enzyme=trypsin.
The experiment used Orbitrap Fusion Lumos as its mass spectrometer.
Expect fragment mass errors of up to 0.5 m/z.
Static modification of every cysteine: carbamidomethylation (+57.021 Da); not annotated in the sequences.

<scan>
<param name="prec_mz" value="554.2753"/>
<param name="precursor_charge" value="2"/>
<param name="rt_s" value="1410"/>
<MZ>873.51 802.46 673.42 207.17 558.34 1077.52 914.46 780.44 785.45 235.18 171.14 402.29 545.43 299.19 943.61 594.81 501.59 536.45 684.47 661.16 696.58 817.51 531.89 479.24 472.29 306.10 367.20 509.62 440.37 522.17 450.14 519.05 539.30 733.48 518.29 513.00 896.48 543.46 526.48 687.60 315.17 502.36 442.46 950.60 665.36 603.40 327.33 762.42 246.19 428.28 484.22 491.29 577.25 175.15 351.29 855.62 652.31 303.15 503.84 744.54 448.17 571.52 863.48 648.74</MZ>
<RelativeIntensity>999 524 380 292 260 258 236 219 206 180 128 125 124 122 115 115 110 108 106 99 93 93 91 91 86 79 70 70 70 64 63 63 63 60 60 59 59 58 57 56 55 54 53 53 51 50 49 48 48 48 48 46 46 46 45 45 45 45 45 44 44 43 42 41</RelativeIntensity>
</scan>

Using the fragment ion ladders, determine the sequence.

Precursor record: m/z 554.2753 | charge 2+ | neutral mass 1106.536 Da.

y series | from C-terminus | start H2O + H+ (19.018):
y1 175.15: +156.13 = R
y2 303.15: +128.00 = K/Q
y3 402.29: +99.14 = V
y ion 558.34: +156.05 = tentatively R, or G + V, order unknown
y ion 673.42: +115.08 = D
y ion 802.46: +129.04 = E
y ion 873.51: +71.05 = A
Subtract the last y ion from the whole peptide (MH+): 234.03 = tentatively A + Y, or F + S, or H + P, or M(+15.99) + S, order unknown

The b series is read from the N-terminus and starts from a proton (1.007):
b2 235.18: +234.17 = tentatively A + Y, or F + S, or H + P, or M(+15.99) + S, order unknown
b3 306.10: +70.92 = A

What the steps support is (234.17 Da)AED(156.05 Da)V(K/Q)R; they leave the rest open.

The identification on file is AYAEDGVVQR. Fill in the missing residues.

234.17 Da is AY, whose residues add up to 234.100.
156.05 Da is GV, whose residues add up to 156.090.
Its calculated mass is 1106.536 Da, and the precursor gives 1106.536.

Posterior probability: 0.99
Interpreted peaks: 175.15 [y1], 303.15 [y2], 402.29 [y3], 558.34 [y5], 673.42 [y6], 802.46 [y7], 873.51 [y8], 235.18 [b2], 306.10 [b3], 785.45 [y7-NH3], 207.17 [a2], 545.43 [precursor-H2O^2]